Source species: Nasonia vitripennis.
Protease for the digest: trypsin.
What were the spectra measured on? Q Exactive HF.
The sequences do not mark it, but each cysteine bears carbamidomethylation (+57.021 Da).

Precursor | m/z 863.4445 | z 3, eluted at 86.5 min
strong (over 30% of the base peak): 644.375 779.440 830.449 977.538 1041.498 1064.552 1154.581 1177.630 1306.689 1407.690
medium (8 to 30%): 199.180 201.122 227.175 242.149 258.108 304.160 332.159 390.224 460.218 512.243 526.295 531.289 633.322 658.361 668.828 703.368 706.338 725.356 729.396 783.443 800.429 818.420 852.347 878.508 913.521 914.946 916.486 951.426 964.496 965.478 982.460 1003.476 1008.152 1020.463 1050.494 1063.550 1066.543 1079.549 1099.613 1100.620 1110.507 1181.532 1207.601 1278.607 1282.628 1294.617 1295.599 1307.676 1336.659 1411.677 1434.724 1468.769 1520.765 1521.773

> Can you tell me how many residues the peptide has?
22 residues.

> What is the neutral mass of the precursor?
Computed: 2587.312 Da. Method: (m/z − 1.00728) × 3.

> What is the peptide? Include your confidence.
1. LNRDPESGTALQEISFWLNLER, near certain, 99%

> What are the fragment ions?
| m/z | ion |
|---|---|
| 304.160 | y2 |
| 531.289 | y4 |
| 644.375 | y5 |
| 830.449 | y6 |
| 977.538 | y7 |
| 1064.552 | y8 |
| 1177.630 | y9 |
| 1306.689 | y10 |
| 1434.724 | y11 |
| 725.356 | b6 |
| 1041.498 | b10 |
| 1154.581 | b11 |
| 1282.628 | b12 |
| 1411.677 | b13 |
| 706.338 | b13^2 |
| 1207.601 | b21^2 |
| 512.243 | b10-H2O^2 |
| 633.322 | b12-NH3^2 |
| 201.122 | int IS |
| 242.149 | int LQ |
| 258.108 | int QE |

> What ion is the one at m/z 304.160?
m/z 304.160 represents y2, namely the last 2 residues (ER), charge 1+.

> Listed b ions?
b6, b10, b11, b12, b13 and b21.

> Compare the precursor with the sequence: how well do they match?
Against the calculated m/z of 863.4416, the error is +3.3 ppm.